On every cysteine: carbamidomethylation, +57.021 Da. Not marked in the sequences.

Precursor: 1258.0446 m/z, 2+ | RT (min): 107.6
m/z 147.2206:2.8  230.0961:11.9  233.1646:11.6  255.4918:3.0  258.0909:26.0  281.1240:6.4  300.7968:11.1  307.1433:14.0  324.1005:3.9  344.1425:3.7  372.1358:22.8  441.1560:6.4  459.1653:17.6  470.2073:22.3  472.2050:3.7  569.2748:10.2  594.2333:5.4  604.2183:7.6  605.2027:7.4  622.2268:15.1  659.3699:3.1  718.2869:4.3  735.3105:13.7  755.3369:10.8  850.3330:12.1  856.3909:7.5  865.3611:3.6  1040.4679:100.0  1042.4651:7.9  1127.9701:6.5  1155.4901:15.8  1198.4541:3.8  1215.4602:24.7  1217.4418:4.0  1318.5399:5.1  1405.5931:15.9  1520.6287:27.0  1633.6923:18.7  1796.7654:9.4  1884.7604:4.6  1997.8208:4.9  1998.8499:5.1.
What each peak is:
  307.1433 y2
  470.2073 y3
  569.2748 y4
  755.3369 y6
  856.3909 y7
  1040.4679 y9
  1155.4901 y10
  1318.5399 y11
  1405.5931 y12
  1520.6287 y13
  1633.6923 y14
  1796.7654 y15
  1997.8208 y17
  1127.9701 y19++
  865.3611 b7-NH3
  233.1646 a2
  230.0961 int(PC-CO)
  258.0909 int(PC)
  324.1005 int(YC)
  372.1358 int(PCN)
  459.1653 int(PCNS)
  472.2050 int(PSTGE)
  622.2268 int(PCNSY)
  735.3105 int(PCNSYI)
Top candidate: FLPCNSYIDSYDPSTGEVYCK (99%)
Calculated mass: 2514.0719 Da
Precursor mass error: +1.1 ppm
Explained intensity: 76%
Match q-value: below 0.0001
Neutral mass: 2514.075 Da
Residues the ladder does not order: F1-L2, P3-C4, N5-S6, P13-S14, G16-E17, C20-K21

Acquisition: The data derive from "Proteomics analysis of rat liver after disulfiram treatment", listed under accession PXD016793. The biological source of the sample is Rattus norvegicus. Experimental condition: strain: Sprague-Dawley; material: liver; treatment: disulfiram; dose: 100 mg/kg body weight; medium: standard diet; time: 12 weeks. The sample was digested using trypsin. MS/MS on Q Exactive, fragmentation by HCD.